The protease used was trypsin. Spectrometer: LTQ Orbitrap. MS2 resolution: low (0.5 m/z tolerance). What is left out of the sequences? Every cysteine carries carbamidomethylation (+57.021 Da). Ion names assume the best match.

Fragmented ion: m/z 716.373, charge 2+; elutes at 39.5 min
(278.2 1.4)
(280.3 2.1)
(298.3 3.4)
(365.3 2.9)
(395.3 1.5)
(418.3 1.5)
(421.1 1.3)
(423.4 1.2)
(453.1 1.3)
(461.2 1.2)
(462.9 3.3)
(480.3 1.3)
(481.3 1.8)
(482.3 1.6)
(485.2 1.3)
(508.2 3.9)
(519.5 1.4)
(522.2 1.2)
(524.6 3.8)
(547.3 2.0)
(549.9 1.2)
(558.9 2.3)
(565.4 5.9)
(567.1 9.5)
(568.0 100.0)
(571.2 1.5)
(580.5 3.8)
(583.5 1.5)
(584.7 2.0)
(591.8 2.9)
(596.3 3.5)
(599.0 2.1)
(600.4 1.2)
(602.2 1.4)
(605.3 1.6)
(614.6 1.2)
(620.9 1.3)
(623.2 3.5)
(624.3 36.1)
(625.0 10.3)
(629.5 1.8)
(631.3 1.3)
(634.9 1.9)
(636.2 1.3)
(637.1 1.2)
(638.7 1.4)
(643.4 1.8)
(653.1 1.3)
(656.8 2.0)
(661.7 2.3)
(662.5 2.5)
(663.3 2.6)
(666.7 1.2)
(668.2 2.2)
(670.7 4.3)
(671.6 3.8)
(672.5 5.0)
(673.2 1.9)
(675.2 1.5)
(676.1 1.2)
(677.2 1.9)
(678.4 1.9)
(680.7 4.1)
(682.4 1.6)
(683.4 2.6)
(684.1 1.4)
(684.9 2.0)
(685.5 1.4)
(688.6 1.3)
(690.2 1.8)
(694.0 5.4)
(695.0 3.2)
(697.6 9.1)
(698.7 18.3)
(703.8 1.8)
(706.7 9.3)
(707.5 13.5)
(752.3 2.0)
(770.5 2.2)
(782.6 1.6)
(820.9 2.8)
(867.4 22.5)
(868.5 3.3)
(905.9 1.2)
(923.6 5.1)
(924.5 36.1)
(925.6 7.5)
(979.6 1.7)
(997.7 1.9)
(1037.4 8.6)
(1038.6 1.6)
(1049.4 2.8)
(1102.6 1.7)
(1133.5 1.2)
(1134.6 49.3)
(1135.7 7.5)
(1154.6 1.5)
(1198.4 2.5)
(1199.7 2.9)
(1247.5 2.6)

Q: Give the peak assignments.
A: 365.3 -> y3 +SPR(+6.02); 596.3 -> y5 +CA; 683.4 -> y6 +S; 770.5 -> y7 +S; 867.4 -> y8 +P; 924.5 -> y9 +G; 462.9 -> y9^2; 1037.4 -> y10 +I; 1134.6 -> y11 +P; 568.0 -> y11^2; 1247.5 -> y12 +L; 624.3 -> y12^2; 298.3 -> b3 +SPL; 508.2 -> b5 +PI; 565.4 -> b6 +G; 662.5 -> b7 +P; 752.3 -> y7-H2O; 280.3 -> b3-H2O; 547.3 -> b6-H2O; 1049.4 -> b11-H2O; 707.5 -> prec-H2O^2; 868.5 -> y8 13C; 925.6 -> y9 13C; 1038.6 -> y10 13C; 1135.7 -> y11 13C

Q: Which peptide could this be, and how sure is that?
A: SPLPIGPSSCASPR(+6.02) 99%

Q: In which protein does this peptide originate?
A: Isoform 2 of Synaptopodin (Synpo, Q8CC35-2), residues 824 to 837; number of other genes with the same peptide: 2.

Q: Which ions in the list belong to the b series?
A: b3, b5, b6 and b7.

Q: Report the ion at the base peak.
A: m/z 568.0 is labelled y11^2, which refers to the last 11 residues (PIGPSSCASPR), charge 2+.

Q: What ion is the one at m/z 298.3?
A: m/z: 298.3 | Ion: b3 | Description: the first 3 residues (SPL), charge 1+